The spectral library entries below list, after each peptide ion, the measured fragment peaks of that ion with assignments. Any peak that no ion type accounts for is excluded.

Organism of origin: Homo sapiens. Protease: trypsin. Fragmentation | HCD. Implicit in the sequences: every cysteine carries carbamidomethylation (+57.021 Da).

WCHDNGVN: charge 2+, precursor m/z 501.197
869.336 13 (b7) / 852.313 5 (b7-17) / 841.342 7 (a7) / 770.268 23 (b6) / 753.240 11 (b6-17) /
713.245 1 (b5) / 599.204 2 (b4) / 527.165 1 (int(CHDN)) / 484.178 4 (b3) / 424.158 3 (int(HDNG)) /
385.637 3 (b6^2) / 377.125 6 (b6-17^2) / 347.118 1 (b2) / 232.130 2 (y2) / 159.092 11 (imm(W)) /
133.061 100 (y1) / 116.034 1 (y1-17) / 110.072 8 (imm(H)) / 88.040 4 (imm(D)) / 87.056 15 (imm(N)) /
72.082 40 (imm(V))
Assignment confidence: very strong, 99%

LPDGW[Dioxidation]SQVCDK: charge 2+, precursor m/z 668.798
1223.501 9 (y10) / 1190.481 2 (b10) / 1126.449 30 (y9) / 1011.421 14 (y8) / 954.402 3 (y7) /
915.419 3 (b8) / 816.346 3 (b7) / 736.328 9 (y6) / 649.303 3 (y5) / 612.253 100 (y10^2) /
603.246 8 (y10-18^2) / 601.263 2 (b5) / 521.237 7 (y4) / 488.178 4 (int(PDGW[Dioxidation])) / 422.171 16 (y3) /
326.171 4 (b3) / 270.107 2 (int(PDG)) / 262.140 7 (y2) / 213.087 10 (int(PD)) / 211.144 7 (b2) /
185.092 3 (int(PD-28)) / 183.149 12 (a2) / 159.092 3 (imm(W)) / 147.113 11 (y1) / 133.042 2 (imm(C(cam))) /
130.086 6 (y1-17) / 129.102 8 (y1-18)
Assignment confidence: strong, 90%